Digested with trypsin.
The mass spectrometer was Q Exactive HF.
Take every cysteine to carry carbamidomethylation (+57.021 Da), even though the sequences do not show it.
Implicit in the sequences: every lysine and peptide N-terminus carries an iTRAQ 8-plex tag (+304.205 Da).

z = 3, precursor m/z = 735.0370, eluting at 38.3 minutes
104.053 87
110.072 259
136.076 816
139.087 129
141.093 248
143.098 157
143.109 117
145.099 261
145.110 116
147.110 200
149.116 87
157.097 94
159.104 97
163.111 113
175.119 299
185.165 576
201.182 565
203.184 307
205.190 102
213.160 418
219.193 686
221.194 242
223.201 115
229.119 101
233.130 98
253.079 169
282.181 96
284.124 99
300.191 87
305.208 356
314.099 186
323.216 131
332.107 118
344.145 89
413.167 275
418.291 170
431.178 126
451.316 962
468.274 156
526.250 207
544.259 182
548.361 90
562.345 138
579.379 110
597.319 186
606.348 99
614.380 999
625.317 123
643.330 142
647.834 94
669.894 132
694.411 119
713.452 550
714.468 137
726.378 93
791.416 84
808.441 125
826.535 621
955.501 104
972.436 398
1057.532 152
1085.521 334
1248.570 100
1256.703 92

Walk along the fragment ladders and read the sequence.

The neutral mass of the precursor (m/z 735.0370, 3+) is 2202.089 Da.

The y ladder begins at 19.018 (water plus a proton) and is read from the C-terminus:
y1 451.316: +432.298 = K(+304.21)
y2 579.379: +128.063 = Q
y3 694.411: +115.032 = D
y4 808.441: +114.030 = N
y5 955.501: +147.060 = F
The last y ion falls 1247.60 short of MH+, which corresponds to an unresolved gap

In the b series, reading runs from the N-terminus and begins at a proton (1.007):
b1 468.274: +467.267 = Y with the terminal +304.21
b2 597.319: +129.045 = E
b 972.436: +375.117 = an unresolved gap
b 1085.521: +113.085 = L/I
b 1248.570: +163.049 = Y

That gives YE<375.117>LYFNDQK; these steps do not settle the rest. Any L could be I.

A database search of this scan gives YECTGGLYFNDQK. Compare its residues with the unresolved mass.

375.117 = C[+57.0215]TGG (calculated 375.121)
Peptide mass: 2202.088 Da (calculated).

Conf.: 99%
Matched peaks: imm Y = 136.08; y1 = 451.32; b1 = 468.27; y2-NH3 = 562.35; y2 = 579.38; b2 = 597.32; y3 = 694.41; y4-NH3 = 791.42; y4 = 808.44; y5 = 955.50; b6 = 972.44; a7 = 1057.53; b7 = 1085.52; b8 = 1248.57